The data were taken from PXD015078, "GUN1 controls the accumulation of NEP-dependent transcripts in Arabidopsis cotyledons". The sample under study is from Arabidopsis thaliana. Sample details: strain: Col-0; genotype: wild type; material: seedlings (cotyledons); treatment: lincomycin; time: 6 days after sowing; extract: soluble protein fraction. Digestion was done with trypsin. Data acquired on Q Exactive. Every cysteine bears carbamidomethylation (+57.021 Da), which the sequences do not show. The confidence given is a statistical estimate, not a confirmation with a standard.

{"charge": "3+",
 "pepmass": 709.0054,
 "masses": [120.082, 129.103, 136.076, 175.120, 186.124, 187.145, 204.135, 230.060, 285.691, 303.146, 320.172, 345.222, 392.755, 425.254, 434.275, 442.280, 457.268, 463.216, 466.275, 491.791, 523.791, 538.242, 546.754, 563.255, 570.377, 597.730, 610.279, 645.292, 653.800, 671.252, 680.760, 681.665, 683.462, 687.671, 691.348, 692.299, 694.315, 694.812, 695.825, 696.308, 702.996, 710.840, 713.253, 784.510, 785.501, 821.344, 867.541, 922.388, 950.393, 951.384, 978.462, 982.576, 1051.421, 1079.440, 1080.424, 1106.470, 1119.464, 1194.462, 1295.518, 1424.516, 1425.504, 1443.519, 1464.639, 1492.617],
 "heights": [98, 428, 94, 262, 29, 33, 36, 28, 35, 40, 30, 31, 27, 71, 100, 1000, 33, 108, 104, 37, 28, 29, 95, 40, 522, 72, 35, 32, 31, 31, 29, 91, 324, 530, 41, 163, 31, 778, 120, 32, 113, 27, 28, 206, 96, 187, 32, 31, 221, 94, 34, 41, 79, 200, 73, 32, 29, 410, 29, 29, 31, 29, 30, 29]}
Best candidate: YRENEEEEDM[+15.9949]TIKPAVR (prob. 99%)
Mods: oxidation on M10 | Chemical formula: C88H141N25O34S | Precursor mass error: +7.1 ppm | Intensity explained: 65% | Bond coverage: 13 of 16 | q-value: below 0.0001
Ion assignments:
y1 175.12
y3 345.22
y4 442.28
y5 570.38
y5(2+) 285.69
y6 683.46
y7 784.51
y7(2+) 392.76
y8(2+) 466.28
y9(2+) 523.79
b2 320.17
b4 563.26
b5 692.30
b6 821.34
b7 950.39
b8 1079.44
b9 1194.46
b9(2+) 597.73
b10(2+) 671.25
y4-NH3 425.25
y8-CH4SO 867.54
y8-CH4SO(2+) 434.28
y8-H2O(2+) 457.27
y9-CH4SO 982.58
y9-CH4SO(2+) 491.79
b2-NH3 303.15
b11-H2O 1424.52
b11-NH3 1425.50
b11-NH3(2+) 713.25
p-CH4SO(3+) 687.67
p-H2O(3+) 703.00
imm(Y) 136.08